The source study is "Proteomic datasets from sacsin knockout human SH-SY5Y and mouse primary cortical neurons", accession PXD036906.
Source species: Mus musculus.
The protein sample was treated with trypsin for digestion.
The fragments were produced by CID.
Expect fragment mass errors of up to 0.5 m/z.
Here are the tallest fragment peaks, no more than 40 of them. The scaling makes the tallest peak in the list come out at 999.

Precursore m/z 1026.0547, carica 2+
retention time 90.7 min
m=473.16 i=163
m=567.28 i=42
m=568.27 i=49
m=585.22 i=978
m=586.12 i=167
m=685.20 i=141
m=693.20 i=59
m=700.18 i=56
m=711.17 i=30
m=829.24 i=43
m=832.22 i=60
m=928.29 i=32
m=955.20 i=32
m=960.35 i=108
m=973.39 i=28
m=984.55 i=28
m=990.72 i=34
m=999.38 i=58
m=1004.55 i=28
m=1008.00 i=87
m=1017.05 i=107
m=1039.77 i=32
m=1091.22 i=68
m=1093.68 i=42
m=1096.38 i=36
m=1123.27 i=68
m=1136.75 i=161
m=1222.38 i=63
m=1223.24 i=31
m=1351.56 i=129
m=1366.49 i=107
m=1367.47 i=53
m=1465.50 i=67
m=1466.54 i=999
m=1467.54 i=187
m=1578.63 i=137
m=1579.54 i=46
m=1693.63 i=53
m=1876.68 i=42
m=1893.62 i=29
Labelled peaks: 585.22 -> y5; 700.18 -> y6; 829.24 -> y7; 928.29 -> y8; 1091.22 -> y9; 1366.49 -> y11; 1465.50 -> y12; 1578.63 -> y13; 1693.63 -> y14; 473.16 -> b2; 586.12 -> b3; 685.20 -> b4; 832.22 -> b5; 960.35 -> b6; 1123.27 -> b7; 1222.38 -> b8; 1351.56 -> b9; 1466.54 -> b10; 1876.68 -> b14; 567.28 -> y5-H2O; 1017.05 -> prec-H2O^2+; 1223.24 -> b8 13C; 1367.47 -> y11 13C; 1467.54 -> b10 13C; 1579.54 -> y13 13C
Putative IDs:
1) [TMT6plex]-QDLVFQYVEDPTIVR - 0.99
Chemical formula: C91[13C]4H148N21[15N]O28; Theoretical neutral mass: 2050.0938 Da; Explained intensity: 84%; Cleavages seen: 11 of 14; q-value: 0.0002; Protein: Plexin-A4 (Plxna4, Q80UG2); Organism: Mus musculus